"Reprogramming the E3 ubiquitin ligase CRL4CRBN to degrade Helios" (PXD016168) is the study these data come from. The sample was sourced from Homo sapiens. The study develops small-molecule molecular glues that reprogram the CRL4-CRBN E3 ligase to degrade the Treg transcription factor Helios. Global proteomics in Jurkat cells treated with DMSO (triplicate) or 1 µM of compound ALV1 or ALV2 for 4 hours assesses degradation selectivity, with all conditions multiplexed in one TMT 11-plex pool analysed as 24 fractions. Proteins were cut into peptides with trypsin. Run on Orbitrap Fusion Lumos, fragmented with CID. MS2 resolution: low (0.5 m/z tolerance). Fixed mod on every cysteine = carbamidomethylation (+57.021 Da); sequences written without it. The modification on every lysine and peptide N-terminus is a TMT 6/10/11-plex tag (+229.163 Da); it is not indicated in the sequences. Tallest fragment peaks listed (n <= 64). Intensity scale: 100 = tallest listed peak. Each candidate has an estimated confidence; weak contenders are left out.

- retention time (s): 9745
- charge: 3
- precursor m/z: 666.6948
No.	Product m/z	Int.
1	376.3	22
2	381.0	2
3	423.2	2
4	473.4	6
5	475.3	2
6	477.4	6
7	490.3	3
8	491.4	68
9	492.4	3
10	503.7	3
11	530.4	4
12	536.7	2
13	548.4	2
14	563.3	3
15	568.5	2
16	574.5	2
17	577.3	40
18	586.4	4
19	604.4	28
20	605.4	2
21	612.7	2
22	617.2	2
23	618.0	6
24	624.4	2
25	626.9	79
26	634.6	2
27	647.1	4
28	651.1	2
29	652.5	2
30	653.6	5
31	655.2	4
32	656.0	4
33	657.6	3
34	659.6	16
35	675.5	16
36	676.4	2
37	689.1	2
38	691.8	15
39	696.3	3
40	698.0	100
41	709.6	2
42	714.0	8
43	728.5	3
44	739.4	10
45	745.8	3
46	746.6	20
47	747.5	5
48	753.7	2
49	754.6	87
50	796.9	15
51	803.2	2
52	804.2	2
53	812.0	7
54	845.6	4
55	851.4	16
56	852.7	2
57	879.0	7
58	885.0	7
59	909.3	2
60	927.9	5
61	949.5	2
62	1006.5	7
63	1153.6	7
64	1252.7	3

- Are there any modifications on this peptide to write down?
  No modification to report.

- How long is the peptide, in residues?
  15 residues.

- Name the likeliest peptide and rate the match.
  SAFNNDAGFVAALDK [0.99]

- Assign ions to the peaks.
  y_1 +K (376.3) | y_2 +D (491.4) | y_3 +L (604.4) | y_4 +A (675.5) | y_5 +A (746.6) | y_6 +V (845.6) | b_7 (949.5) | b_7 2+ (475.3) | b_8 +G (1006.5) | b_9 +F (1153.6) | b_9 2+ (577.3) | b_10 +V (1252.7) | b_10 2+ (626.9) | b_12 2+ +AA (698.0) | b_13 2+ +L (754.6) | b_14 2+ +D (812.0) | y_2-H2O (473.4) | y_3-H2O (586.4) | y_5-H2O (728.5) | y_13-H2O 2+ (796.9) | y_2 isotope (492.4) | y_3 isotope (605.4) | y_4 isotope (676.4) | y_5 isotope (747.5)

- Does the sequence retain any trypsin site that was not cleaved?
  Missed cleavages: none.

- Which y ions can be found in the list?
  y1, y2, y3, y4, y5 and y6.

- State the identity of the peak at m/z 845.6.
  m/z 845.6: y_6, the last 6 residues (VAALDK), charge 1+.